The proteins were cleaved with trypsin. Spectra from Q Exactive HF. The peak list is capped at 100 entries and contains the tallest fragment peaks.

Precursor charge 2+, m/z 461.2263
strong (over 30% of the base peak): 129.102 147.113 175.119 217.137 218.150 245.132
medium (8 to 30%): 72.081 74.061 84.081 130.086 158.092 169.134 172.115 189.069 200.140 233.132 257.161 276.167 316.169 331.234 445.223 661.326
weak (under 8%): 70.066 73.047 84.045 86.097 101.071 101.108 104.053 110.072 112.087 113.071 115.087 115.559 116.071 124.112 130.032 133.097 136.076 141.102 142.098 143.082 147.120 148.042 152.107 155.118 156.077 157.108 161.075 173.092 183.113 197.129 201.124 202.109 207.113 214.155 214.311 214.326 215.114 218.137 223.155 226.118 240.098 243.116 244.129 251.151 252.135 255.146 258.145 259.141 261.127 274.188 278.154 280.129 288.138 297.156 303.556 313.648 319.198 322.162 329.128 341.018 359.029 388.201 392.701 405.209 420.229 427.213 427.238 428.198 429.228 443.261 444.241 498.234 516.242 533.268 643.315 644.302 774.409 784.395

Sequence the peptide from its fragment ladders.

Converting the precursor at m/z 461.2263 (2+) to neutral mass gives 920.438 Da.

y series, C-terminal end first, starting from the mass of water plus a proton (19.018):
y1 175.119: +156.101 = R
y2 276.167: +101.048 = T
y3 405.209: +129.042 = E
y4 533.268: +128.059 = Q
y5 661.326: +128.058 = Q
y6 774.409: +113.083 = L/I
Difference between MH+ and the last y ion: 147.04 = M(+15.99)

For the matched peptide, M(+15.99)IQQETR, the calculated mass is 920.439 Da. The steps do not tell L from I, so the letters chosen there are not shown by the ladders.

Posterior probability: 99%
Assigned peaks: y1 (175.119), a2 (233.132), y2 (276.167), imm(T) (74.061), y1-NH3 (158.092), y5 (661.326), imm(M) (104.053), y4 (533.268), imm(L/I) (86.097), y5-NH3 (644.302), imm(R-NH3) (112.087), b2-H2O (243.116), y5-H2O (643.315), imm(E-H2O) (84.045), imm(Q) (101.071), y4-NH3 (516.242), y3 (405.209), b2 (261.127), y1-H2O (157.108), y6 (774.409), b2-CH4SO (197.129), y5-H2O++ (322.162), precursor-CH4SO++ (429.228), y2-NH3 (259.141)